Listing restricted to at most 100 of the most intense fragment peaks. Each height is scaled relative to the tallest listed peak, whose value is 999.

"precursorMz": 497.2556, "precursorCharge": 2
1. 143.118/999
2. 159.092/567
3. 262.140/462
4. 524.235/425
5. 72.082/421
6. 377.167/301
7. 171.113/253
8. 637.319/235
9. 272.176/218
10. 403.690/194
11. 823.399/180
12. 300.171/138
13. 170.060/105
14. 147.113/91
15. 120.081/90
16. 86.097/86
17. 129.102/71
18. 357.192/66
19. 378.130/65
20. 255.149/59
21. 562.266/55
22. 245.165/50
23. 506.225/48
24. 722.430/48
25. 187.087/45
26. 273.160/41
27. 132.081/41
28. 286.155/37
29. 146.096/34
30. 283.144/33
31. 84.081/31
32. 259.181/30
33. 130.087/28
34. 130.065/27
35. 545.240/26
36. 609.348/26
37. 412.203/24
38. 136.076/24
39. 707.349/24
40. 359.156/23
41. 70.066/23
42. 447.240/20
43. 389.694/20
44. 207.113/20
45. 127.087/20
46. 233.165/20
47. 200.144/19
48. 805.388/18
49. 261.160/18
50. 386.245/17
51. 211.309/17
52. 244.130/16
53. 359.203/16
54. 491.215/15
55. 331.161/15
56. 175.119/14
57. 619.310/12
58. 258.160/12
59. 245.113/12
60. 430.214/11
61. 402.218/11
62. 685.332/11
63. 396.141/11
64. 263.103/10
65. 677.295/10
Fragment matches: imm(V) 72.08, imm(K-NH3) 84.08, imm(L/I) 86.10, imm(F) 120.08, y1-H2O 129.10, y1-NH3 130.09, a2 143.12, y1 147.11, imm(W) 159.09, b2 171.11, int(LF-CO) 233.17, y2-H2O 244.13, y2-NH3 245.11, int(VW-CO) 258.16, int(LF) 261.16, y2 262.14, int(FN[Deamidated]) 263.10, int(WL-CO) 272.18, int(VW) 286.16, int(WL) 300.17, b3 357.19, y3-H2O 359.16, y3 377.17, int(FN[Deamidated]D) 378.13, y6-NH3^2+ 403.69, y6^2+ 412.20, int(WLF) 447.24, int(LFN[Deamidated]D) 491.22, y4-H2O 506.23, y4 524.24, int(WLFN[Deamidated]) 562.27, y5-H2O 619.31, y5 637.32, y6-H2O 805.39, y6 823.40
Proposed peptide: AVWLFN[Deamidated]DK
Confidence in the match: 0.99
PTMs: deamidation on N6
Chemical formula: C48H68N10O13
Theoretical neutral mass: 992.4967 Da
Error: -0.1 ppm
Explained intensity: 86%
Source protein: Slr1590 protein (slr1590, P72968)
Position in protein: 62-69
Protein's organism: Synechocystis sp.

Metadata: The specimen is from Synechocystis sp. PCC 6803 substr. GT-I. Protein cleavage by trypsin. The measurements used Q Exactive HF as the mass spectrometer and HCD for fragmentation.